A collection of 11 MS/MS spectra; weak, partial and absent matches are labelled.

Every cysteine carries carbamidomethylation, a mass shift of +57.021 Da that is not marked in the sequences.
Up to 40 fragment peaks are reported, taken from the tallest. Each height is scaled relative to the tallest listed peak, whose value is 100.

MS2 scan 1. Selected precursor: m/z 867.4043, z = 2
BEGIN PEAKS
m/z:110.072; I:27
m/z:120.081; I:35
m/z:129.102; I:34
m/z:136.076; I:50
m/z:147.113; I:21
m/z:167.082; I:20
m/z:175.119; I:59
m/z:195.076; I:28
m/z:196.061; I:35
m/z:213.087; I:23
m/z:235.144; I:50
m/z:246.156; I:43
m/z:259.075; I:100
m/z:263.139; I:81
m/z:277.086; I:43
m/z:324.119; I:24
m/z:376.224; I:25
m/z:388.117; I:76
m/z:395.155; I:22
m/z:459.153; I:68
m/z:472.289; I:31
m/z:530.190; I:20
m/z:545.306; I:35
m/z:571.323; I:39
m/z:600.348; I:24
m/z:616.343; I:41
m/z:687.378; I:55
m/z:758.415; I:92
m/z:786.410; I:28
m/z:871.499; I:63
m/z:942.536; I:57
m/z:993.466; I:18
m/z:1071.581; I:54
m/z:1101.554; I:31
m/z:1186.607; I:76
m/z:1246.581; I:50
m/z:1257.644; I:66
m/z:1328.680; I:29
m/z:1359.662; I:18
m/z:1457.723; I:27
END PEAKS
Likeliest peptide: EM[Oxidation]EAADEALAAAGLEAR
Certainty: very high, 99%
Chemical formula: C70H116N20O29S | Backbone bonds with an ion: 13 of 16 | Order taken from the database: E1-M2, G13-E15
Interpreted peaks: b2-H2O (259.075), y8 (758.415), b3-H2O (388.117), y12 (1186.607), b4-H2O (459.153), y13 (1257.644), y9 (871.499), y1 (175.119), y10 (942.536), y7 (687.378), y11 (1071.581), y2 (246.156), b2 (277.086), y6 (616.343), y5 (545.306), y14 (1328.680), y15 (1457.723), b2-CH4SO (213.087), b5-H2O (530.190)

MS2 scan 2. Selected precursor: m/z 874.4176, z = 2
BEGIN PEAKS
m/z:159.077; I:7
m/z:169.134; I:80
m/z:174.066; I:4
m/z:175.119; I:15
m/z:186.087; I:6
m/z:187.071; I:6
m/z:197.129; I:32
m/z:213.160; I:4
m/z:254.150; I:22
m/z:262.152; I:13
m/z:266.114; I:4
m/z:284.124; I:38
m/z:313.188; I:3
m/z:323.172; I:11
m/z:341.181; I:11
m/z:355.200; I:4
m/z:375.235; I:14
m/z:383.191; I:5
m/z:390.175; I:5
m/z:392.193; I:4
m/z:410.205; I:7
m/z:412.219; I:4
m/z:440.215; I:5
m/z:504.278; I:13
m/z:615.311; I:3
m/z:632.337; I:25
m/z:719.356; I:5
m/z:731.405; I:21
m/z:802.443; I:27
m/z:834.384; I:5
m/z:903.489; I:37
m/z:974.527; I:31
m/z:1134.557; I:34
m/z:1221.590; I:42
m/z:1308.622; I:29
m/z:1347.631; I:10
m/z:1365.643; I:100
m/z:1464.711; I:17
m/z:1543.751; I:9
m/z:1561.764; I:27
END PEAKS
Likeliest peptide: DAPVGSSCATAVQELSR
Certainty: very high, 99%
Chemical formula: C70H118N22O28S | Backbone bonds with an ion: 15 of 16 | Order taken from the database: D1-A2
Interpreted peaks: y13 (1365.643), internal PV-CO (169.134), y11 (1221.590), b3 (284.124), y8 (903.489), y10 (1134.557), internal PV (197.129), y9 (974.527), y12 (1308.622), y7 (802.443), y15 (1561.764), y5 (632.337), internal PVG (254.150), y6 (731.405), y14 (1464.711), y1 (175.119), y3 (375.235), y2 (262.152), y4 (504.278), internal PVGS (341.181), y13-H2O (1347.631), y15-H2O (1543.751), a2 (159.077), b2 (187.071), b4 (383.191), b5 (440.215), a4 (355.200), b3-H2O (266.114), a5 (412.219), y5-NH3 (615.311)

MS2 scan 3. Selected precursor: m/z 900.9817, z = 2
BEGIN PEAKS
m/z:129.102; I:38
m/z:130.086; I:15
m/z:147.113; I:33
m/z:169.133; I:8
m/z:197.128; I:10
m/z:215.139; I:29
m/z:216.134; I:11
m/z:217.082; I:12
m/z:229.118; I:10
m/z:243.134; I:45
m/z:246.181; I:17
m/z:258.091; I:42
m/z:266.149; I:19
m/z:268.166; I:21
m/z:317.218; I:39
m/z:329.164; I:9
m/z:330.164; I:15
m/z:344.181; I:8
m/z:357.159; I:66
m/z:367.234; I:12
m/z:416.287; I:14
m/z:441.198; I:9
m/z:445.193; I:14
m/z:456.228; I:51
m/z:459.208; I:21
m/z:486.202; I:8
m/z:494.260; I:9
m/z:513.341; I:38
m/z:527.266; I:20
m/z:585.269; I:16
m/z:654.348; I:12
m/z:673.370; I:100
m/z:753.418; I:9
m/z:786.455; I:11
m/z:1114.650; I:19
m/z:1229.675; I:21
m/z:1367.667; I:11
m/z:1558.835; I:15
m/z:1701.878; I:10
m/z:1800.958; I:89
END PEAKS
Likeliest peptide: LETDLDSKPSTTPVAVK
Certainty: very high, 99%
Chemical formula: C78H133N19O29 | Backbone bonds with an ion: 10 of 16 | Order taken from the database: L1-E2, S7-T12
Interpreted peaks: parent (1800.958), b2 (243.134), y3 (317.218), y5 (513.341), y1-H2O (129.102), y1 (147.113), a2 (215.139), b4 (459.208), internal PVA (268.166), y12 (1229.675), y11 (1114.650), y2 (246.181), y15 (1558.835), y1-NH3 (130.086), internal TDL (330.164), y4 (416.287), internal TDLD (445.193), internal PVAV (367.234), b13-H2O (1367.667), b4-H2O (441.198), b3 (344.181)

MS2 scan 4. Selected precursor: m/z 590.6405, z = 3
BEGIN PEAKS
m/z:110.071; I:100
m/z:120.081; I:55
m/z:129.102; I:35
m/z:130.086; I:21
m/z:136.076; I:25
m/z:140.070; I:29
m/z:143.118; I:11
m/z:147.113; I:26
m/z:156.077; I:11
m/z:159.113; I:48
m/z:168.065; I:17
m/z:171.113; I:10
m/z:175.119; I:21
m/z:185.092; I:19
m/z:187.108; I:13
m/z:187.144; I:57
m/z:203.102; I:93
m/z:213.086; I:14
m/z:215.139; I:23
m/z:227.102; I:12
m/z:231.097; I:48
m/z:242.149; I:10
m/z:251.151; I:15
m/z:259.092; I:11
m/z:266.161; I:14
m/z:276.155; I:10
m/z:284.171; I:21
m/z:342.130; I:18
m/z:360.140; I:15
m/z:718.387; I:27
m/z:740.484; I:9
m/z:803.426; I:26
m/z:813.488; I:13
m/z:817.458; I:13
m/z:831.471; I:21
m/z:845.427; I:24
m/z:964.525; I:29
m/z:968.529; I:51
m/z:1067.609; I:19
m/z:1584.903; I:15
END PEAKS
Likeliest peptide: TEEETLVHIFSSLHK
Certainty: very high, 99%
Chemical formula: C79H124N20O26 | Backbone bonds with an ion: 7 of 14 | Order taken from the database: T1-E2, E4-V7, F10-L13
Interpreted peaks: Imm-H (110.071), a2 (203.102), internal TL-CO (187.144), Imm-F (120.081), y8 (968.529), b2 (231.097), y1-H2O (129.102), y6 (718.387), y1 (147.113), internal TL (215.139), y7 (831.471), y2 (284.171), y1-NH3 (130.086), b3-H2O (342.130), internal HI (251.151), b3 (360.140), b2-H2O (213.086), y2-H2O (266.161), internal EE (259.092)

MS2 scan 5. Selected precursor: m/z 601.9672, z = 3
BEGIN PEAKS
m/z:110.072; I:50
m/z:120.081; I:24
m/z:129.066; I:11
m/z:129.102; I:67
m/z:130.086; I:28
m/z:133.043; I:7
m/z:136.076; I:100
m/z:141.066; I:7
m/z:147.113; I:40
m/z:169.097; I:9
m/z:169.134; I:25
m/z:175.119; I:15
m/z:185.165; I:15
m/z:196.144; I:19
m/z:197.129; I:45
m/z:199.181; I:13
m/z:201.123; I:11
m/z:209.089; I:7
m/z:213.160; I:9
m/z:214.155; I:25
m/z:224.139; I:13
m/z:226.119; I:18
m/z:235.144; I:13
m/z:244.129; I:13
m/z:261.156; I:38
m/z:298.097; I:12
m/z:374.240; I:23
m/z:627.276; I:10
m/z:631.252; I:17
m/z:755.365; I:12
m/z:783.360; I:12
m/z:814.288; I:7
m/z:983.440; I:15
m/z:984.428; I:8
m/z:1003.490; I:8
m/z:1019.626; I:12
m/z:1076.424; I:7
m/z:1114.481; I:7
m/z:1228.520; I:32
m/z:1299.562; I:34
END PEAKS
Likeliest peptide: QLYVCHAEMNAILNK
Certainty: low, 60%
Interpreted peaks: Imm-Y (136.076), y1-H2O (129.102), Imm-H (110.072), y1 (147.113), y2 (261.156), b11-H2O (1299.562), b10-H2O (1228.520), y1-NH3 (130.086), a2 (214.155), y3 (374.240), b8-H2O (983.440), b2-H2O (224.139), y2-NH3 (244.129), internal CH (298.097), b6-H2O (783.360), b8-NH3 (984.428), Imm-C(cam) (133.043), b9-H2O (1114.481)

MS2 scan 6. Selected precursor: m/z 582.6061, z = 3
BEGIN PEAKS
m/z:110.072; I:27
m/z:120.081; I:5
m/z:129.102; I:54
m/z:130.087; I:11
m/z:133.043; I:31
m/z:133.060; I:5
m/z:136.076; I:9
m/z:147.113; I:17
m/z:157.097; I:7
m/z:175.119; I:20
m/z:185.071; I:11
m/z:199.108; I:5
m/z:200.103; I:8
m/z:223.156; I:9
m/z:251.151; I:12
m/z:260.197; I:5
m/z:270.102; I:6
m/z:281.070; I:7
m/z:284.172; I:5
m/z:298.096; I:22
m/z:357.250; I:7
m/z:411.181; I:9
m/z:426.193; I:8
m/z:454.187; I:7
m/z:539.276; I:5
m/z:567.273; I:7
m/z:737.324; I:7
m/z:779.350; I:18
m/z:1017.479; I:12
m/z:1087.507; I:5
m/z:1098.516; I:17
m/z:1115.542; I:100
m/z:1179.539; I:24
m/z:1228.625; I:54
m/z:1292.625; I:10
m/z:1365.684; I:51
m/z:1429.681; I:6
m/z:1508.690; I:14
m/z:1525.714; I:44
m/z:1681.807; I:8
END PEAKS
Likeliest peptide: GVCHLPM[Oxidation]RPAFCER
Certainty: high, 90%
Chemical formula: C73H116N24O20S3 | Backbone bonds with an ion: 6 of 13 | Order taken from the database: G1-V2, P6-R8, P9-E13
Interpreted peaks: y9-CH4SO (1115.542), a2 (129.102), y10-CH4SO (1228.625), y11-CH4SO (1365.684), y12-CH4SO (1525.714), Imm-C(cam) (133.043), Imm-H (110.072), y9 (1179.539), y1 (175.119), y6 (779.350), y10 (1292.625), internal CHL (411.181), a4 (426.193), b2 (157.097), b5 (567.273), b4 (454.187), y11 (1429.681), a5 (539.276), Imm-F (120.081)

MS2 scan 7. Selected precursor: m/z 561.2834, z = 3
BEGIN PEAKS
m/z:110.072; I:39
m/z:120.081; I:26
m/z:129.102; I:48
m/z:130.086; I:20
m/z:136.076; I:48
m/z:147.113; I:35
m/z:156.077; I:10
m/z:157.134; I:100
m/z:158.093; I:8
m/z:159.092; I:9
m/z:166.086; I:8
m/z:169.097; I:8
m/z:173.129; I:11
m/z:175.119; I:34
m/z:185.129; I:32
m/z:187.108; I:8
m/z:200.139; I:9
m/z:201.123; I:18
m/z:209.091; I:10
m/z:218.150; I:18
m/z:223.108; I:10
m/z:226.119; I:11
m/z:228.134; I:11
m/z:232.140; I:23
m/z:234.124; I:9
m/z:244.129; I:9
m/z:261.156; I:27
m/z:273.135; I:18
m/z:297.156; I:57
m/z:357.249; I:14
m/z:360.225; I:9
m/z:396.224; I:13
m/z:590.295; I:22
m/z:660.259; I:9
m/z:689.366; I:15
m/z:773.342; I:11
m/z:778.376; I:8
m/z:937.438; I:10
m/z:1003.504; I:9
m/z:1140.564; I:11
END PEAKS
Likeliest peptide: ALEDLHNEAVTEVNK
Certainty: high, 90%
Chemical formula: C71H116N20O27 | Backbone bonds with an ion: 6 of 14 | Order taken from the database: A1-L2, E3-L5, N7-E12
Interpreted peaks: a2 (157.134), y1-H2O (129.102), Imm-H (110.072), y1 (147.113), b2 (185.129), y2 (261.156), y1-NH3 (130.086), y10 (1140.564), y3 (360.225), y9 (1003.504), y2-NH3 (244.129)

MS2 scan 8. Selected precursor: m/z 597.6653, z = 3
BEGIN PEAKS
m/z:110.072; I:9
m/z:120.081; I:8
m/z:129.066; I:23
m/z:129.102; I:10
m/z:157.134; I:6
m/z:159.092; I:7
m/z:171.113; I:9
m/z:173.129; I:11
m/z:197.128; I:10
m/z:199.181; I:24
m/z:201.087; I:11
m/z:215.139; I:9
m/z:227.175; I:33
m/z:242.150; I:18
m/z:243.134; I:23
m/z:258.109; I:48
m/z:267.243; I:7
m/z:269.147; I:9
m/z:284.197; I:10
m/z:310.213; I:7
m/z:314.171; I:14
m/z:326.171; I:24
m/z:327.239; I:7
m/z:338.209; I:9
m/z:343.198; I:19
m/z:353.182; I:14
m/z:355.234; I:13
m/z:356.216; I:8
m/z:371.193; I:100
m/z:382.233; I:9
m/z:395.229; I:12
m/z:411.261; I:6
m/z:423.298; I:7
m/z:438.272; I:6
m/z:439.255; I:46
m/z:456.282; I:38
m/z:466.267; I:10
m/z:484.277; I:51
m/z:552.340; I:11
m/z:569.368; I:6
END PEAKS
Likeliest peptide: VTPEHVELVWAAAQLK
Certainty: low, 60%
Interpreted peaks: a2 (173.129), y1-H2O (129.102), Imm-H (110.072), Imm-W (159.092)

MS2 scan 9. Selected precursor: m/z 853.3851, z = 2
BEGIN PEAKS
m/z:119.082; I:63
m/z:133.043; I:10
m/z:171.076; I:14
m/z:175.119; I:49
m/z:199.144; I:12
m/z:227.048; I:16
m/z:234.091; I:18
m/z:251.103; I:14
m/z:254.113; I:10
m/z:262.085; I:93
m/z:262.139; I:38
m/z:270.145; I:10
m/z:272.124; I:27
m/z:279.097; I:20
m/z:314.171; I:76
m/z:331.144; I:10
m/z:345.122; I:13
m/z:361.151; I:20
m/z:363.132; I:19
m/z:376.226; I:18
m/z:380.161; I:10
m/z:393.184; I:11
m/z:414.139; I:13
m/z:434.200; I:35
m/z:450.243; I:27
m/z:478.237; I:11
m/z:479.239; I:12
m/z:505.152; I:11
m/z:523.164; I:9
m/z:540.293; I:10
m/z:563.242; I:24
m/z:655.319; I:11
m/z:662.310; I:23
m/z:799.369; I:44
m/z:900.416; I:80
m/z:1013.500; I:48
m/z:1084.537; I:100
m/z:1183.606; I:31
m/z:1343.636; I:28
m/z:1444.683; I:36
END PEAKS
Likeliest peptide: TCTCVAITHVESGDR
Certainty: very high, 99%
Chemical formula: C67H112N22O26S2 | Backbone bonds with an ion: 11 of 14 | Order taken from the database: T1-C2, S12-D14
Interpreted peaks: y10 (1084.537), b2 (262.085), y8 (900.416), y1 (175.119), y9 (1013.500), y7 (799.369), y13 (1444.683), y4 (434.200), y11 (1183.606), y12 (1343.636), y5 (563.242), y6 (662.310), internal TCV (361.151), b3 (363.132), a2 (234.091), b3-H2O (345.122), b4-H2O (505.152), internal CVA (331.144), Imm-C(cam) (133.043), b4 (523.164)

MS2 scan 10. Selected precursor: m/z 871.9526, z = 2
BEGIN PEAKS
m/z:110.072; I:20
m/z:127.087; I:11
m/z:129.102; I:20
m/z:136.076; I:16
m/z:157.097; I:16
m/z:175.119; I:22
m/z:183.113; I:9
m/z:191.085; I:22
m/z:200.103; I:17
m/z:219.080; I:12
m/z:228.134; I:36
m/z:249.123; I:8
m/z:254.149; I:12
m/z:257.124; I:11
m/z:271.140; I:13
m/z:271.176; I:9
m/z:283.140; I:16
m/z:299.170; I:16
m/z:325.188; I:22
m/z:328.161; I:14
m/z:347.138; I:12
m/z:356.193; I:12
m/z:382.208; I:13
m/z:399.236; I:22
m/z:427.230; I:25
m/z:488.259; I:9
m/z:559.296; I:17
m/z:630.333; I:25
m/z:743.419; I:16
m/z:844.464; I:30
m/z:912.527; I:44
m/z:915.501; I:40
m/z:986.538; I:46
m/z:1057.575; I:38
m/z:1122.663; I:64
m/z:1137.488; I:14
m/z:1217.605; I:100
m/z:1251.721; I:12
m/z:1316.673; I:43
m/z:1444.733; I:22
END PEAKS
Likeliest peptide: GVAAGAVCAAATLAAQNAR
Certainty: very high, 99%
Chemical formula: C71H123N25O24S | Backbone bonds with an ion: 15 of 18 | Order taken from the database: G1-V2, Q16-A18
Interpreted peaks: y12 (1217.605), y10 (986.538), y13 (1316.673), y9 (915.501), y11 (1057.575), b3 (228.134), y8 (844.464), b6 (427.230), y6 (630.333), y15 (1444.733), y1 (175.119), a6 (399.236), a2 (129.102), y5 (559.296), internal AQ (200.103), y7 (743.419), b2 (157.097), b4 (299.170), internal AAQ (271.140), b5 (356.193), y4 (488.259), a4 (271.176)

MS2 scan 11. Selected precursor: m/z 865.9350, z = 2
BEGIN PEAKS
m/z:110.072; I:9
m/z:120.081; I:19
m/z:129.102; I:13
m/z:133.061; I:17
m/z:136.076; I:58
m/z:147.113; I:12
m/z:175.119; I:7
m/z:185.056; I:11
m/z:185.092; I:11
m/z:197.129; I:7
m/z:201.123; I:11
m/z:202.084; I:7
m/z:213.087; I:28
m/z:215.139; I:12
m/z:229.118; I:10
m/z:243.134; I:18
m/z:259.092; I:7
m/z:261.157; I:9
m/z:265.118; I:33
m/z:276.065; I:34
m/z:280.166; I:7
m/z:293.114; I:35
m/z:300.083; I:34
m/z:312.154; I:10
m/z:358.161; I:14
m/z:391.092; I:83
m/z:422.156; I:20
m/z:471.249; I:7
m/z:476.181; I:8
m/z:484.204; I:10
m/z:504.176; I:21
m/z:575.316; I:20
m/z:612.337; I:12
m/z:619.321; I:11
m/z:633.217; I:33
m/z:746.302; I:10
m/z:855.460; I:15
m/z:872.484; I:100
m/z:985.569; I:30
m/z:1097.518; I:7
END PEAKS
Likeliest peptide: DCDLEIIPSISNLNK
Certainty: very high, 99%
Chemical formula: C73H123N19O27S | Backbone bonds with an ion: 9 of 14 | Order taken from the database: D1-C2, P8-I10, S11-L13
Interpreted peaks: y8 (872.484), b3 (391.092), b2 (276.065), b5 (633.217), y9 (985.569), b4 (504.176), y5 (575.316), internal LE (243.134), y8-NH3 (855.460), internal DLE (358.161), y1-H2O (129.102), internal LE-CO (215.139), y1 (147.113), internal PSISNL (612.337), internal SI (201.123), internal PS (185.092), b6 (746.302), internal DL (229.118), y2 (261.157), a4 (476.181), internal DLEI (471.249), internal SN (202.084)

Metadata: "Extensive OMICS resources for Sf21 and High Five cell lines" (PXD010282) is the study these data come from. Species in the dataset: Spodoptera frugiperda and Trichoplusia ni. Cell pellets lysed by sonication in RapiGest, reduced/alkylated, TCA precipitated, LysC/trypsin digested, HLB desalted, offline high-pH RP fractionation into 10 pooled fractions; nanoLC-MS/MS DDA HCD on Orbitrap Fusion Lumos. The digesting enzyme was trypsin. Processing: isotope clusters collapsed and converted to charge 1; other peaks left as measured.